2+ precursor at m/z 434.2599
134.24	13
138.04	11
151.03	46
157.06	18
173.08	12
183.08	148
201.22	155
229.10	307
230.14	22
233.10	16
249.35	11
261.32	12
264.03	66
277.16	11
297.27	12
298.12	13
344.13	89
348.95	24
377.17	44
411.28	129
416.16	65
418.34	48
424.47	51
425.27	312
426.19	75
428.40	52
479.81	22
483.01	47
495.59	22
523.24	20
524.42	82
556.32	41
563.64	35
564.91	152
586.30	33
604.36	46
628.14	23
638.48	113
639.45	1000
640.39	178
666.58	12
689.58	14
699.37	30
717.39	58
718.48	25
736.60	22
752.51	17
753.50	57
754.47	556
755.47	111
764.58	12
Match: LDDLFLK[+4.0251] (confident, 99%)
Modified residues: a SILAC label on K7 | Formula: C41H62[2H]4N8O12 | Monoisotopic mass: 866.5051 Da | Precursor mass error: +0.1 ppm | Explained intensity: 70% | Protein match: Leucine-rich PPR motif-containing protein, mitochondrial (LRPPRC, P42704) | Organism: Homo sapiens | Neutral mass: 866.505 Da | Order not shown by the fragments: none
Fragment ions: 639.45 y5, 754.47 y6, 425.27 precursor-H2O++, 229.10 b2, 640.39 y5 M+1, 201.22 a2, 411.28 y3, 755.47 y6 M+1, 344.13 b3, 524.42 y4, 717.39 b6, 151.03 y1, 604.36 b5, 586.30 b5-H2O, 699.37 b6-H2O, 718.48 b6 M+1

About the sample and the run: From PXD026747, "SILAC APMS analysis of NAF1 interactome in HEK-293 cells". Species: Homo sapiens. Experimental condition: strain: Flp-In T-REx 293; material: cells; time: 3 h induction. The proteins were cleaved with trypsin. Mass spectrometer: LTQ Orbitrap Elite. The fragment scans are low resolution (about ±0.5 m/z).